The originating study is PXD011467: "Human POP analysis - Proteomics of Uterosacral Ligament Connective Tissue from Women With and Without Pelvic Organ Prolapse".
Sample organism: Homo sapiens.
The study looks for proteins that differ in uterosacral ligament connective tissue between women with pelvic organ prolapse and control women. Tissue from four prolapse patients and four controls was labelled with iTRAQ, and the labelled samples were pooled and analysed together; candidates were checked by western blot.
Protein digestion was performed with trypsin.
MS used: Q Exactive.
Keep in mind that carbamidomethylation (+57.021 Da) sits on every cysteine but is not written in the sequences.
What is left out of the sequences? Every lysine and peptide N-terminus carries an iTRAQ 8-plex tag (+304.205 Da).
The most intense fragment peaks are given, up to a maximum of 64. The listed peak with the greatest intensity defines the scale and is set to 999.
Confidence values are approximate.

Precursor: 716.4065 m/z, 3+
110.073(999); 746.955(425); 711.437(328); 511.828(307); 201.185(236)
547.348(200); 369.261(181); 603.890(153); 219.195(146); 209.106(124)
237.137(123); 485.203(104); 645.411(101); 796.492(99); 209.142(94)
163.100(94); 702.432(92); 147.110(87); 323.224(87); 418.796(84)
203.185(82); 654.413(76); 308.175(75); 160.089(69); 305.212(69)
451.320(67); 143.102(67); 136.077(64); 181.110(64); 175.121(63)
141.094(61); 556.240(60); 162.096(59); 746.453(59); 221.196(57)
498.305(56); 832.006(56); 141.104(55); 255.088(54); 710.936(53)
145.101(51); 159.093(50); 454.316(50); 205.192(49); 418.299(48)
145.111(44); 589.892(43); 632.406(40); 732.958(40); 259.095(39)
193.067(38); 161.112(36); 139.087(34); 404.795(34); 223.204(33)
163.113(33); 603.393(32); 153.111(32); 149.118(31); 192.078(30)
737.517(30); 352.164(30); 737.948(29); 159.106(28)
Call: KVADALTNAVAHVDD
Chance of being right: 90%
Calculated mass: 2146.1844 Da
Explained intensity: 63%
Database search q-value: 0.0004
Source protein: Hemoglobin subunit alpha (HBA1, P69905)
Residues: 62-76
Species: Homo sapiens
Observed mass: 2146.198 Da
Cleavage: one end was not made by the enzyme
Residues whose order the peaks leave open: H12-D15
Fragment annotation: y4 485.203; y5 556.240; b1 737.517; b1++ 369.261; b2++ 418.796; b3++ 454.316; b4++ 511.828; b5++ 547.348; b6++ 603.890; b7++ 654.413; b8++ 711.437; b9++ 746.955; b10++ 796.492; b11++ 832.006; b7-H2O++ 645.411; b8-H2O++ 702.432; b9-H2O++ 737.948; internal-AH-CO 181.110; internal-AH 209.106; internal-HV-CO 209.142; internal-HV 237.137; internal-VAH 308.175; internal-HVD 352.164; immonium H 110.073; cleaved tag 305.212